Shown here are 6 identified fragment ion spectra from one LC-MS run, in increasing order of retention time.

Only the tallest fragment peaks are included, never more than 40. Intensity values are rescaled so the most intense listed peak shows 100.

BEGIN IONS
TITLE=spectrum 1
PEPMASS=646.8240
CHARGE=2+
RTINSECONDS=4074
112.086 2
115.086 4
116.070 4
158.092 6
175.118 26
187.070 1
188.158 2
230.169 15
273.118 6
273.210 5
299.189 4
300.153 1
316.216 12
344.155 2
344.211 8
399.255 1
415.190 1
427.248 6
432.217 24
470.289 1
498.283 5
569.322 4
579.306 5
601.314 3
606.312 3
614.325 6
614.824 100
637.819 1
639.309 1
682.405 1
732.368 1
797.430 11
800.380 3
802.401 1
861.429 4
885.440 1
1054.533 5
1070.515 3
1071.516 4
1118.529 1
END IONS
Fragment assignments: 175.118 -> y1 +R; 432.217 -> y4 +AAD; 802.401 -> y8; 344.211 -> b1 +[TMT6plex]-N; 861.429 -> b6; 1118.529 -> b9 +AAD; 158.092 -> y1-17; 273.118 -> y2-17; 344.155 -> y3-17; 415.190 -> y4-17; 885.440 -> y9-64; 427.248 -> b2-64; 498.283 -> b3-64; 569.322 -> b4-64; 682.405 -> b5-64; 797.430 -> b6-64; 1054.533 -> b9-64; 316.216 -> a1; 614.824 -> precursor-64^2+; 637.819 -> precursor-18^2+; 300.153 -> internal ALD; 112.086 -> imm(R-17); 230.169 -> whole tag
Call: [TMT6plex]-NM[Oxidation]AALDAADR
Chance of being right: 90%
Competing matches: none close

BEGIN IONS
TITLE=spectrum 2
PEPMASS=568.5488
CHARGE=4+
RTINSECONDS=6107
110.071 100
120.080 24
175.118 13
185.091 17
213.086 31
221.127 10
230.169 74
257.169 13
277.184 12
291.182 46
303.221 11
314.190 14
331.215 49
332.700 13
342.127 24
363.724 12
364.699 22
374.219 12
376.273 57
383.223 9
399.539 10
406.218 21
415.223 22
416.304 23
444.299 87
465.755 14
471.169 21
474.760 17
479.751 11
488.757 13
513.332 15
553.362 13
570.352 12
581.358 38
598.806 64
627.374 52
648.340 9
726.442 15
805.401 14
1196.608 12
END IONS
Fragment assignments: 376.273 -> y1 +K[TMT6plex]; 513.332 -> y2 +H; 257.169 -> y2^2+; 570.352 -> y3 +G; 627.374 -> y4 +G; 314.190 -> y4^2+; 726.442 -> y5 +V; 363.724 -> y5^2+; 1196.608 -> y9; 598.806 -> y9^2+; 399.539 -> y9^3+; 648.340 -> y10^2+ +V; 331.215 -> b1 +[TMT6plex]-T; 444.299 -> b2 +I; 581.358 -> b3 +H; 291.182 -> b3^2+; 364.699 -> b4^2+ +M[Oxidation]; 415.223 -> b5^2+ +T; 488.757 -> b6^2+ +F; 406.218 -> b5-18^2+; 479.751 -> b6-18^2+; 303.221 -> a1; 416.304 -> a2; 553.362 -> a3; 185.091 -> internal PD-28; 213.086 -> internal PD; 342.127 -> internal PDE; 471.169 -> internal PDEE; 110.071 -> imm(H); 120.080 -> imm(F); 230.169 -> whole tag
Call: [TMT6plex]-TIHM[Oxidation]TFVPDEEVGGHK[TMT6plex]
Chance of being right: 99%
Competing matches: none close

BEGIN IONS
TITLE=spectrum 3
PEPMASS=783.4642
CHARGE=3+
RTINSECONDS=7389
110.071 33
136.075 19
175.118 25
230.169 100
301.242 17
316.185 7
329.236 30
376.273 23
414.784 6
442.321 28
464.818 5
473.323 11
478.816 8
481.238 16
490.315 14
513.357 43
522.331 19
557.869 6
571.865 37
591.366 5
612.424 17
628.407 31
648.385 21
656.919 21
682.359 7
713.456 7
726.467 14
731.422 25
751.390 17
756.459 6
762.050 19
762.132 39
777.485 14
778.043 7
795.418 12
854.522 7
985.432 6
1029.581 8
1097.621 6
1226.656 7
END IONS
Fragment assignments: 376.273 -> y1 +K[TMT6plex]; 490.315 -> y2 +N; 591.366 -> y3 +T; 648.385 -> y4 +G; 795.418 -> y5 +M[Oxidation]; 414.784 -> b4^2+; 478.816 -> b5^2+ +Q; 522.331 -> b6^2+ +S; 571.865 -> b7^2+ +V; 628.407 -> b8^2+ +I; 656.919 -> b9^2+ +G; 713.456 -> b10^2+ +L; 777.485 -> b11^2+ +Q; 316.185 -> y4-17^2+; 731.422 -> y5-64; 1029.581 -> y8-64; 762.132 -> precursor-64^3+; 230.169 -> whole tag
Call: [TMT6plex]-LK[TMT6plex]AGQSVIGLQM[Oxidation]GTNK[TMT6plex]
Chance of being right: 99%
Competing matches: none close

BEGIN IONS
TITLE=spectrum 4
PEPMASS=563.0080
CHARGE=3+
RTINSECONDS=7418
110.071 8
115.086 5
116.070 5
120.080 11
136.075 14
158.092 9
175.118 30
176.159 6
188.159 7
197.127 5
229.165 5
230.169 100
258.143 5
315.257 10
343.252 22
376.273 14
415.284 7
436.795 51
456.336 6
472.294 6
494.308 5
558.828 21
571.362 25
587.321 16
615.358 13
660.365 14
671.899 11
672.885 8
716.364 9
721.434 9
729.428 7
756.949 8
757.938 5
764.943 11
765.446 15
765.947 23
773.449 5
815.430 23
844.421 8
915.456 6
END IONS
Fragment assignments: 175.118 -> y1 +R; 436.795 -> y6^2+; 494.308 -> y7^2+ +D; 558.828 -> y8^2+ +E; 672.885 -> y10^2+ +LD; 343.252 -> b1 +[TMT6plex]-L; 456.336 -> b2 +L; 571.362 -> b3 +D; 815.430 -> b5 +ED; 615.358 -> b7^2+ +GK[TMT6plex]; 671.899 -> b8^2+ +I; 721.434 -> b9^2+ +V; 756.949 -> b10^2+ +A; 158.092 -> y1-17; 315.257 -> a1; 415.284 -> internal GK[TMT6plex]; 230.169 -> whole tag
Call: [TMT6plex]-LLDEDGK[TMT6plex]IVAR
Chance of being right: 99%
Competing matches: none close

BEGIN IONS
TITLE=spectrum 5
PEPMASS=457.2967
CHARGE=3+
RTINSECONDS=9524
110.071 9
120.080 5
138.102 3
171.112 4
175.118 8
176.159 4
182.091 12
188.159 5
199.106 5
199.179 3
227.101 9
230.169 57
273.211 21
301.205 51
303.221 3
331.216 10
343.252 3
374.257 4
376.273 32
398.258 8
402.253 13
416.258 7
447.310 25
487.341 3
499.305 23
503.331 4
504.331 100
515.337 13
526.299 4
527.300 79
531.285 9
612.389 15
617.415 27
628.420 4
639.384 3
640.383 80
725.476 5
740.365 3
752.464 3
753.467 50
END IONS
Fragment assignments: 376.273 -> y1 +K[TMT6plex]; 447.310 -> y2 +A; 504.331 -> y3 +G; 617.415 -> y4 +L; 301.205 -> b1 +[TMT6plex]-A; 398.258 -> b2 +P; 527.300 -> b3 +E; 640.383 -> b4 +L; 753.467 -> b5 +L; 273.211 -> a1; 499.305 -> a3; 612.389 -> a4; 725.476 -> a5; 171.112 -> internal LG; 199.106 -> internal PE-28; 227.101 -> internal PE; 230.169 -> whole tag
Call: [TMT6plex]-APELLLGAK[TMT6plex]
Chance of being right: 99%
Competing matches: none close

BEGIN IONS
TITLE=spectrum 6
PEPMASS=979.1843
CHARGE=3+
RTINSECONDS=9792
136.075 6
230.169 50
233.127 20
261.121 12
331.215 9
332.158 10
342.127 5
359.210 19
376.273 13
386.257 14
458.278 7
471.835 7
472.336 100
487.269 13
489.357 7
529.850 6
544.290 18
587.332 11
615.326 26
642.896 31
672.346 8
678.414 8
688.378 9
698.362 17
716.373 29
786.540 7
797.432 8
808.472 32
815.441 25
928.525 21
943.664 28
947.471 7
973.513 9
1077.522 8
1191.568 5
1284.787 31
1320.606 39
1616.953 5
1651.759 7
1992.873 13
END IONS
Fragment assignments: 376.273 -> y1 +K[TMT6plex]; 489.357 -> y2 +L; 943.664 -> y4 +PK[TMT6plex]; 472.336 -> y4^2+; 529.850 -> y5^2+ +D; 1284.787 -> y7 +PE; 642.896 -> y7^2+; 678.414 -> y8^2+ +A; 808.472 -> y10^2+ +PY; 359.210 -> b1 +[TMT6plex]-E; 487.269 -> b2 +Q; 544.290 -> b3 +G; 615.326 -> b4 +A; 716.373 -> b5 +T; 815.441 -> b6 +V; 928.525 -> b7 +L; 1077.522 -> b8 +C[Methylthio]; 1191.568 -> b10 +GG; 1320.606 -> b11 +E; 1651.759 -> b14 +PYA; 1992.873 -> b17 +PED; 698.362 -> b5-18; 797.432 -> b6-18; 331.215 -> a1; 587.332 -> a4; 688.378 -> a5; 973.513 -> precursor-17^3+; 233.127 -> internal PY-28; 261.121 -> internal PY; 332.158 -> internal PYA; 342.127 -> internal PED; 136.075 -> imm(Y); 230.169 -> whole tag
Call: [TMT6plex]-EQGATVLC[Methylthio]GGEPYAPEDPK[TMT6plex]LK[TMT6plex]
Chance of being right: 99%
Competing matches: none close

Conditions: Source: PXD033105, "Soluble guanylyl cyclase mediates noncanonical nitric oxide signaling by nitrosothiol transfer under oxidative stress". Species listed for the study: Mus musculus and Rattus norvegicus. Proteins digested with trypsin, TMT 10-plex labelled, pooled, high-pH RP fractionated; biotinylated (formerly S-nitrosated) peptides enriched by avidin affinity; nano-LC C18 on Orbitrap, data-dependent CID MS/MS. Digestion enzyme: trypsin. Acquisition instrument: Q Exactive HF.